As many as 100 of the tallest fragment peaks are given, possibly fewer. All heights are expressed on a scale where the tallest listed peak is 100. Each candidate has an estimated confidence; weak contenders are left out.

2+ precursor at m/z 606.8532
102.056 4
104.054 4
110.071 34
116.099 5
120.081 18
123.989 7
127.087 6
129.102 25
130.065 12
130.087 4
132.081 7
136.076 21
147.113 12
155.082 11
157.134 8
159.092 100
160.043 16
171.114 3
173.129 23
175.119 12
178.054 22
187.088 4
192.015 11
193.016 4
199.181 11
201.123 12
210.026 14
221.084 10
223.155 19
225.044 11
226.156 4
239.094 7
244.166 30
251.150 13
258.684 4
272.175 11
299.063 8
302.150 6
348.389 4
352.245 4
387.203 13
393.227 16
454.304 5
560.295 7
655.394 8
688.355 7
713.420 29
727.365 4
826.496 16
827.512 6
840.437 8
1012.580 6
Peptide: SLWLGTTPIPK
How sure: confident
Modified residues: none; Chemical formula: C58H93N13O15; Precursor error: +0.4 ppm; Matched intensity: 42%; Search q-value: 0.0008; Order taken from the database: S1-L2, G5-T7, P8-I9
Peak assignments: y1-H2O at 129.102, y1-NH3 at 130.087, y1 at 147.113, imm W at 159.092, a2 at 173.129, b2 at 201.123, y2-H2O at 226.156, y2 at 244.166, b3 at 387.203, y4 at 454.304, y7 at 713.420, y8 at 826.496, y9 at 1012.580

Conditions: The protease here was trypsin. The mass spectrometer was Orbitrap Fusion. Fragment m/z values are singly charged equivalents where a charge could be assigned, and as recorded otherwise.